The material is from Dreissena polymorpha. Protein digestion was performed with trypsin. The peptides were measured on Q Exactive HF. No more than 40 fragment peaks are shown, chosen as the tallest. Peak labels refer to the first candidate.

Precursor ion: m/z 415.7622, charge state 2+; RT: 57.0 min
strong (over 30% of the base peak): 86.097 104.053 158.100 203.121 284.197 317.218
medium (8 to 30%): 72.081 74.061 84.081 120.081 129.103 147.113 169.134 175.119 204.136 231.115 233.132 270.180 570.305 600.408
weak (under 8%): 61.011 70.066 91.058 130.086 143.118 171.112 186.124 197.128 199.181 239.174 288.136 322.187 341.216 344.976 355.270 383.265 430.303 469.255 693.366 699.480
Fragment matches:
mz,ion
72.081,V immonium
84.081,K-NH3 immonium
86.097,L/I immonium
104.053,M immonium
129.103,y1-H2O
130.086,y1-NH3
143.118,GL-CO internal
147.113,y1
171.112,GL internal
186.124,y2-H2O
203.121,a2
204.136,y2
231.115,b2
270.180,VGL internal
284.197,GLI internal
288.136,b3
317.218,y3
383.265,VGLI internal
430.303,y4
600.408,y6
699.480,y7
Sequence: MVGLIIGK
Confidence in the match: very strong, 99%
Modified residues: none
Molecular formula: C38H71N9O9S
Calculated monoisotopic mass: 829.5095 Da
Precursor error: +0.4 ppm
Backbone bonds with an ion: 7 of 7